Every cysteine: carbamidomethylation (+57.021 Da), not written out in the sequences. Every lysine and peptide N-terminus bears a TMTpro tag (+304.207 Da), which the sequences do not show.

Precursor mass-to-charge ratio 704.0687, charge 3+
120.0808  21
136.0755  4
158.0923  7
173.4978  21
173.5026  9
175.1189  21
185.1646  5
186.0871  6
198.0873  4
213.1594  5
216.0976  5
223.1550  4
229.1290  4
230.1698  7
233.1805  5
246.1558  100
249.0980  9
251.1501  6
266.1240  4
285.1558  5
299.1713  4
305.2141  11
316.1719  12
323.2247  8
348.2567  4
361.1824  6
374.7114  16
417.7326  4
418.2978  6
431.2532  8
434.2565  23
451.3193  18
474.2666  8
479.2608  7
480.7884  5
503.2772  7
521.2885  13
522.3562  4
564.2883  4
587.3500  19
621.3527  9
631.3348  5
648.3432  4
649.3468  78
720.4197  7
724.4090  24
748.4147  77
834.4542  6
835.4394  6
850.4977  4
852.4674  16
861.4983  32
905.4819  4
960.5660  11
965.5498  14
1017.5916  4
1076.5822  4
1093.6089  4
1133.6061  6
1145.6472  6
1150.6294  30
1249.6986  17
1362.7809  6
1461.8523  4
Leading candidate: ESQVLVGQIQHLLDAR
Confidence in the match: 99%
Not ruled out: nothing close
PTMs: only the fixed ones | Theoretical neutral mass: 2109.1867 Da | Precursor mass error: -1.1 ppm | Intensity explained: 79% | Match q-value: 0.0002 | Protein match: Legumain (Lgmn, Q9R0J8) | Protein positions: 329-344 | Species: Rattus norvegicus | Residues the ladder does not order: none
Ions assigned:
120.0808  21 "?"
136.0755  4 "?"
158.0923  7 "y1-NH3"
173.4978  21 "?"
173.5026  9 "?"
175.1189  21 "y1"
185.1646  5 "internal VL-CO"
186.0871  6 "internal GQ"
198.0873  4 "internal SQ-H2O"
213.1594  5 "internal VL"
216.0976  5 "internal SQ"
223.1550  4 "internal HL-CO"
229.1290  4 "y2-NH3"
230.1698  7 "?"
233.1805  5 "?"
246.1558  100 "y2"
249.0980  9 "?"
251.1501  6 "internal HL"
266.1240  4 "internal QH"
285.1558  5 "internal VGQ"
299.1713  4 "internal GQI"
305.2141  11 "intact tag"
316.1719  12 "?"
323.2247  8 "?"
348.2567  4 "?"
361.1824  6 "y3"
374.7114  16 "?"
417.7326  4 "y7-H2O²⁺"
418.2978  6 "?"
431.2532  8 "?"
434.2565  23 "b1"
451.3193  18 "?"
474.2666  8 "y4"
479.2608  7 "internal HLLD"
480.7884  5 "?"
503.2772  7 "b2-H2O"
521.2885  13 "b2"
522.3562  4 "?"
564.2883  4 "?"
587.3500  19 "y5"
621.3527  9 "a3"
631.3348  5 "b3-H2O"
648.3432  4 "?"
649.3468  78 "b3"
720.4197  7 "a4"
724.4090  24 "y6"
748.4147  77 "b4"
834.4542  6 "y7-H2O"
835.4394  6 "y7-NH3"
850.4977  4 "?"
852.4674  16 "y7"
861.4983  32 "b5"
905.4819  4 "?"
960.5660  11 "b6"
965.5498  14 "y8"
1017.5916  4 "b7"
1076.5822  4 "y9-NH3"
1093.6089  4 "y9"
1133.6061  6 "y10-NH3"
1145.6472  6 "b8"
1150.6294  30 "y10"
1249.6986  17 "y11"
1362.7809  6 "y12"
1461.8523  4 "y13"

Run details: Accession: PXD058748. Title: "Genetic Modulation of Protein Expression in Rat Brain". The material is from Rattus norvegicus. Sample conditions: material: whole brain. Digestion was done with trypsin. Mass spectrometer: Orbitrap Fusion. Fragmentation method: HCD.